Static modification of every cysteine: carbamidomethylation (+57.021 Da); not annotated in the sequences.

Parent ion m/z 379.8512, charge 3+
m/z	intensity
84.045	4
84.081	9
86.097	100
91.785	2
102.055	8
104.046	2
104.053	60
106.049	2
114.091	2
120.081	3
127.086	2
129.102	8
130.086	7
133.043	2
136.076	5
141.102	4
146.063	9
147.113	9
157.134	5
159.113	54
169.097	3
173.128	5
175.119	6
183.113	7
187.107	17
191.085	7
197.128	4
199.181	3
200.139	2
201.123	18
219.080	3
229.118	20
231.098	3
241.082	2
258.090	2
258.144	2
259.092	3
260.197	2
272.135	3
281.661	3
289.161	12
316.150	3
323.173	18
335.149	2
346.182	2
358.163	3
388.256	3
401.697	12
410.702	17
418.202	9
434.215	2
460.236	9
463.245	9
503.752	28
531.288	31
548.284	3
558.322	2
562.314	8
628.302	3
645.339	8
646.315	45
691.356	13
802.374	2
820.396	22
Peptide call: MSVEEVCRK
Confidence in the match: 0.99
Mods: only the fixed ones; Elemental formula: C45H80N14O16S2; Precursor error: -0.0 ppm; Explained intensity: 36%; Bond coverage: 7 of 8; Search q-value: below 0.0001; Protein match: Sodium/potassium-transporting ATPase subunit alpha-3 (Atp1a3, Q6PIC6); Protein's organism: Mus musculus
Peak annotations:
| m/z | ion |
|---|---|
| 147.113 | y1 |
| 463.245 | y3 |
| 562.314 | y4 |
| 281.661 | y4²⁺ |
| 691.356 | y5 |
| 346.182 | y5²⁺ |
| 820.396 | y6 |
| 410.702 | y6²⁺ |
| 460.236 | y7²⁺ |
| 503.752 | y8²⁺ |
| 219.080 | b2 |
| 129.102 | y1-H2O |
| 130.086 | y1-NH3 |
| 401.697 | y6-H2O²⁺ |
| 191.085 | a2 |
| 316.150 | internal-SVE |
| 358.163 | internal-VEE |
| 84.045 | immonium E-H2O |
| 84.081 | immonium K-NH3 |
| 102.055 | immonium E |
| 104.053 | immonium M |
| 133.043 | immonium C(cam) |

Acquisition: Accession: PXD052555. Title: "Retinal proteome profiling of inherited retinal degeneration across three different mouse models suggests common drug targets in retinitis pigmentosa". Organism(s): Mus musculus. The sample: material: retina; genotype: Pde6b rd10 homozygous; health: retinitis pigmentosa model; time: postnatal day 38; setting: dark rearing to postnatal day 28, then cyclic light rearing for 9 days; sex: male. Enzymatic digestion was performed using trypsin. Fragmentation was carried out by HCD, with Q Exactive as the instrument.